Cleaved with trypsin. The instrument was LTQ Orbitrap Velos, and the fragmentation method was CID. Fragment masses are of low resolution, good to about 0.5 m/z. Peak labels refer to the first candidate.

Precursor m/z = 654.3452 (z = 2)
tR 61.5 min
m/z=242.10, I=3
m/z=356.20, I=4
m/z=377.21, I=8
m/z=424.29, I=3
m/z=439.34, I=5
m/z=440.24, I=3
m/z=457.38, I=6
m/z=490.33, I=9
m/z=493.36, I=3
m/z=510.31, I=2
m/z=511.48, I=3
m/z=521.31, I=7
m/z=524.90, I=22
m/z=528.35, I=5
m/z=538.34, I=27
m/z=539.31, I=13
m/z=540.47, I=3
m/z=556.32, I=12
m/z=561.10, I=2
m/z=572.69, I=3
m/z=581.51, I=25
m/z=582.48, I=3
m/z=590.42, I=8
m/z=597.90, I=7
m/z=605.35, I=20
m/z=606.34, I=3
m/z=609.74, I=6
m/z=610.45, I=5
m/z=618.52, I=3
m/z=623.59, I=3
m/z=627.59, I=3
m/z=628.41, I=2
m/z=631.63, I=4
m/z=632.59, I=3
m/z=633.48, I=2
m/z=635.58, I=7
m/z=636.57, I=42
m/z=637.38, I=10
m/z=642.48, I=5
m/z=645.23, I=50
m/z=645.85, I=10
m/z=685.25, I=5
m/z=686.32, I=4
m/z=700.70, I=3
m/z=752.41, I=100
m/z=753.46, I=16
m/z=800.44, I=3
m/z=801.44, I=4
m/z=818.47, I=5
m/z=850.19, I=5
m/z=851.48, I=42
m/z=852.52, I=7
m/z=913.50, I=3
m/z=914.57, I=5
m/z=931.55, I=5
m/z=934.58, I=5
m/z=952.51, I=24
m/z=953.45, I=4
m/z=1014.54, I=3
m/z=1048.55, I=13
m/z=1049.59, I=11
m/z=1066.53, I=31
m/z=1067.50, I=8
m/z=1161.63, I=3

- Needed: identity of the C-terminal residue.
  Lysine, symbol K.

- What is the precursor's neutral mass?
  1306.676 Da, from (m/z − 1.00728) × 2.

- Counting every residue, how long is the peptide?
  Residues: 12.

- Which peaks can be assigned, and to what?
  {"y6": 752.41, "prec-H2O++": 645.23, "y7": 851.48, "y9": 1066.53, "b6-H2O": 538.34, "y10-H2O++": 581.51, "y8": 952.51, "y9-H2O++": 524.90, "y5": 605.35, "y6 13C": 753.46, "y9-H2O": 1048.55, "b6": 556.32, "y4": 490.33, "y10++": 590.42, "y3": 377.21, "y9 13C": 1067.50, "y7 13C": 852.52, "b5": 457.38, "b8": 818.47, "b9": 931.55, "a6": 528.35, "b9-NH3": 914.57, "b5-H2O": 439.34, "y8-H2O": 934.58, "b4": 356.20, "b8-NH3": 801.44, "y8 13C": 953.45, "y5 13C": 606.34, "b9-H2O": 913.50, "b8-H2O": 800.44, "b3": 242.10, "b10-H2O": 1014.54}

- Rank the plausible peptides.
  AGINTVFDLTEK - 0.99

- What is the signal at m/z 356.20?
  It is b4 at m/z 356.20: the first 4 residues (AGIN), charge 1+.

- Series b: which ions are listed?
  b3, b4, b5, b6, b8 and b9.

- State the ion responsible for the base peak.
  The ion at m/z 752.41 is y6, corresponding to the last 6 residues (FDLTEK), charge 1+.

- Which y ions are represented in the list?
  y3, y4, y5, y6, y7, y8, y9 and y10.